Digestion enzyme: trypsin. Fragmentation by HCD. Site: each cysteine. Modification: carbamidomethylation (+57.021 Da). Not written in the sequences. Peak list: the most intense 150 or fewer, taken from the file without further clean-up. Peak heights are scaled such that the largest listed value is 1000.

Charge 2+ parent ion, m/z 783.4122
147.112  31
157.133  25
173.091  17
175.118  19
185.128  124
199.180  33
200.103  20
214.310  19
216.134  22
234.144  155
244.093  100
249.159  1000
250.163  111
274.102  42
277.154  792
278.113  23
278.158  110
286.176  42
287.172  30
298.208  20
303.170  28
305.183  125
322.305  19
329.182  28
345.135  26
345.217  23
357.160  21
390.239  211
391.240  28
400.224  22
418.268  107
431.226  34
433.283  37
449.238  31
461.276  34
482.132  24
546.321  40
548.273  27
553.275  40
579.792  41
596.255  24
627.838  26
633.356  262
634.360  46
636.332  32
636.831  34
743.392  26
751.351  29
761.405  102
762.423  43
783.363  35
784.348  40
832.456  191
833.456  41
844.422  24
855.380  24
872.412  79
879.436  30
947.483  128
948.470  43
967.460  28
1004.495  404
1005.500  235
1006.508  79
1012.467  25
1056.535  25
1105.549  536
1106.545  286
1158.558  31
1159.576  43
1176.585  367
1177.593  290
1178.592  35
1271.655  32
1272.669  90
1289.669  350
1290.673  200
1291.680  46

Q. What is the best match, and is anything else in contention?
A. {"YILATGDAQSQLASK": "high"}

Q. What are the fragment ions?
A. 147.112 [y1] | 157.133 [int. LA-CO] | 173.091 [int. AT] | 185.128 [int. LA] | 200.103 [int. AQ] | 216.134 [y2-H2O] | 234.144 [y2] | 244.093 [int. GDA] | 249.159 [a2] | 250.163 [a2 isotope] | 274.102 [int. TGD] | 277.154 [b2] | 278.158 [b2 isotope] | 286.176 [int. LAT] | 287.172 [y3-H2O] | 305.183 [y3] | 329.182 [int. SQL] | 390.239 [b3] | 391.240 [b3 isotope] | 418.268 [y4] | 433.283 [a4] | 461.276 [b4] | 546.321 [y5] | 553.275 [y11 2+] | 579.792 [y12-H2O 2+] | 633.356 [y6] | 634.360 [y6 isotope] | 636.332 [y13-H2O 2+] | 636.831 [y13-NH3 2+] | 743.392 [y7-H2O] | 761.405 [y7] | 832.456 [y8] | 833.456 [y8 isotope] | 947.483 [y9] | 1004.495 [y10] | 1005.500 [y10 isotope] | 1006.508 [y10 2nd isotope] | 1105.549 [y11] | 1106.545 [y11 isotope] | 1158.558 [y12-H2O] | 1159.576 [y12-NH3] | 1176.585 [y12] | 1177.593 [y12 isotope] | 1178.592 [y12 2nd isotope] | 1271.655 [y13-H2O] | 1289.669 [y13] | 1290.673 [y13 isotope] | 1291.680 [y13 2nd isotope]

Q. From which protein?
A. Serine protease/subtilase (B9G79_12375, A0A1Z3NA47, Bdellovibrio bacteriovorus), residues 365 to 379; the same sequence is also encoded elsewhere (other genes: 3).